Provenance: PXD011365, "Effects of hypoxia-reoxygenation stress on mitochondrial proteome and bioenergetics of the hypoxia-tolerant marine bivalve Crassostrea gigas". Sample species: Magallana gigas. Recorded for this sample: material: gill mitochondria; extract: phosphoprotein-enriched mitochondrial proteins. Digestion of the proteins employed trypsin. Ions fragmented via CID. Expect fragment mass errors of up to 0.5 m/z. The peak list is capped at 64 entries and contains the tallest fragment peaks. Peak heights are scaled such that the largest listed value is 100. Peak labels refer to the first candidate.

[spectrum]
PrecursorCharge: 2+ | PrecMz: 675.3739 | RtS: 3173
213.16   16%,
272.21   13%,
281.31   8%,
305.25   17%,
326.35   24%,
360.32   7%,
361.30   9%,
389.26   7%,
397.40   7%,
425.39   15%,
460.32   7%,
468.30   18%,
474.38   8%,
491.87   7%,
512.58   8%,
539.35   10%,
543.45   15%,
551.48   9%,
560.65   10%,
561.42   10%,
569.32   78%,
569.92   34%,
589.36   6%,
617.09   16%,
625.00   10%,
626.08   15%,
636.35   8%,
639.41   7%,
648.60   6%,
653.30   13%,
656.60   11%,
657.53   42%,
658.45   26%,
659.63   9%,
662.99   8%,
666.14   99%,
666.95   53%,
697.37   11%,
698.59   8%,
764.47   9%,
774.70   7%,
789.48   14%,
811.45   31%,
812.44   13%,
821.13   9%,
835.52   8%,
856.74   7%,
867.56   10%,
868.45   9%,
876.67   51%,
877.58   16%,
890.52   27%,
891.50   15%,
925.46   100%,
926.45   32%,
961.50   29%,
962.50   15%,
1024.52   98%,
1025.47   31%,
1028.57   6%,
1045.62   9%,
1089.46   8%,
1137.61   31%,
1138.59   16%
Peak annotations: 213.16 b2+ | 305.25 y3+ | 326.35 b3+ | 397.40 a4+ | 425.39 b4+ | 468.30 y4+ | 539.35 b5+ | 569.32 y5+ | 626.08 y11++ | 636.35 b6-NH3+ | 653.30 b6+ | 666.14 precursor-H2O++ | 697.37 y6+ | 764.47 b7-NH3+ | 811.45 y7+ | 812.44 y7+ M+1 | 925.46 y8+ | 926.45 y8+ M+1 | 1024.52 y9+ | 1025.47 y9+ M+1 | 1028.57 b9-NH3+ | 1045.62 b9+ | 1137.61 y10+ | 1138.59 y10+ M+1
Proposed sequence: VLIVNNQTYSAK, near certain, 99%
Chemical formula: C60H100N16O19
Theoretical neutral mass: 1348.7351 Da
Mass error: -1.3 ppm
Explained intensity: 55%
Backbone bonds with an ion: 9 of 11
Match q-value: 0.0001